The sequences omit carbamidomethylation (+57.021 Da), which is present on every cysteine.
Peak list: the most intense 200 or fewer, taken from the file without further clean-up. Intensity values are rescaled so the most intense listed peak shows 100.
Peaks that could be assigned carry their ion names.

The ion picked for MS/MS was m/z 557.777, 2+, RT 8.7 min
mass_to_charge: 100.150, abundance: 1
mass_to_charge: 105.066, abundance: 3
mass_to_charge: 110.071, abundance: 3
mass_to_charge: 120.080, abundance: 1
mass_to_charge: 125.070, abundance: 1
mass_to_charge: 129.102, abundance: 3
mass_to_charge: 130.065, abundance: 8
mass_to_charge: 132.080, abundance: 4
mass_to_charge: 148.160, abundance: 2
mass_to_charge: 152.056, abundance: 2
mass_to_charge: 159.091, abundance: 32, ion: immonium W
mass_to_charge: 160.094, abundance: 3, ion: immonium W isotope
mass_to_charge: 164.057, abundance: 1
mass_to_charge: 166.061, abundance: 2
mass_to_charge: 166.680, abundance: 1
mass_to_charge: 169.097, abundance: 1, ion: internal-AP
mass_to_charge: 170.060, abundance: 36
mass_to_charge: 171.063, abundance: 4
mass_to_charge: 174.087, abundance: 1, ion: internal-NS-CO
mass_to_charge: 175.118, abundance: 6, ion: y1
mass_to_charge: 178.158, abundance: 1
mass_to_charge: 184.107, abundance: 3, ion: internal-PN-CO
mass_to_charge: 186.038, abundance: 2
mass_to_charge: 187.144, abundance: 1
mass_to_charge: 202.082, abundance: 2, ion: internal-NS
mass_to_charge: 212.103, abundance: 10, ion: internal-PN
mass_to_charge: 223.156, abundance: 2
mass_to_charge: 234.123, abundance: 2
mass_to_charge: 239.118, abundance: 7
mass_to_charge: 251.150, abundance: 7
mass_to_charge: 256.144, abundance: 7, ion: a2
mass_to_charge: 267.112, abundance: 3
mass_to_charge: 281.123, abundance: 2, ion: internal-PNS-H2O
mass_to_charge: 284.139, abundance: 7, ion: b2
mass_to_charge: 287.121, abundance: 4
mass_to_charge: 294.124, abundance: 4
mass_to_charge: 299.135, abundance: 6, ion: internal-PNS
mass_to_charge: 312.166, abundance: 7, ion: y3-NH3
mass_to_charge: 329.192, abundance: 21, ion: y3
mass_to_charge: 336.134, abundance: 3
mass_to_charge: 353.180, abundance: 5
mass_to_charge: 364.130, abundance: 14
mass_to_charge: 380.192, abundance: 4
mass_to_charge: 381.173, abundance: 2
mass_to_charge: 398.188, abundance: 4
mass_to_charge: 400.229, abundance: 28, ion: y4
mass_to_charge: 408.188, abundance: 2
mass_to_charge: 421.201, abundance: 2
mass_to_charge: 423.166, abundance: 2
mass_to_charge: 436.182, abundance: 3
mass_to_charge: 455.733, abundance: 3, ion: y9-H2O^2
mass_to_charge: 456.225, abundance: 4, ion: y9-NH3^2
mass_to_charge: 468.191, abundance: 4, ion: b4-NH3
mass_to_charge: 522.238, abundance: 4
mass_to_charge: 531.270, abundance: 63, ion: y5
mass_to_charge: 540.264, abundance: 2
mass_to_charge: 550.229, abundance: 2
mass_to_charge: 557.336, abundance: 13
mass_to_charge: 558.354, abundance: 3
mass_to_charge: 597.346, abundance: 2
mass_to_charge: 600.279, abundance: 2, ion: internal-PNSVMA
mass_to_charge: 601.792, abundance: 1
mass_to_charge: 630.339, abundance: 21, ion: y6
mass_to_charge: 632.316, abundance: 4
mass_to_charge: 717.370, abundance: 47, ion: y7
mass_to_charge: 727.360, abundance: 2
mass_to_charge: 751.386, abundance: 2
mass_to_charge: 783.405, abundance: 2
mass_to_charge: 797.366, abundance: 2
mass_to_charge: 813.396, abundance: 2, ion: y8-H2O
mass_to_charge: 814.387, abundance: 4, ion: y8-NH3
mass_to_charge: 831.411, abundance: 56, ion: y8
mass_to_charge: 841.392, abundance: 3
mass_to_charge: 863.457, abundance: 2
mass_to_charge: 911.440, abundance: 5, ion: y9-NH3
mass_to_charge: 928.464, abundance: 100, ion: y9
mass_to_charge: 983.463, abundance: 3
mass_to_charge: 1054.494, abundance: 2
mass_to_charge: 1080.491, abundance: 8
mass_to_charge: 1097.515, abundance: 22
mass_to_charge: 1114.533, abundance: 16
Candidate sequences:
  WPNSVMAPGR | almost certain, 99%
Modifications: none
Bonds covered: 8 of 9
Neutral mass: 1113.539 Da
Order taken from the database: P8-G9

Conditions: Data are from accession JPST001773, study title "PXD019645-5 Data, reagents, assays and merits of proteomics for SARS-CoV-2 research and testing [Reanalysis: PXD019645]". Proteins were digested with trypsin. Instrument of acquisition: Orbitrap Fusion Lumos.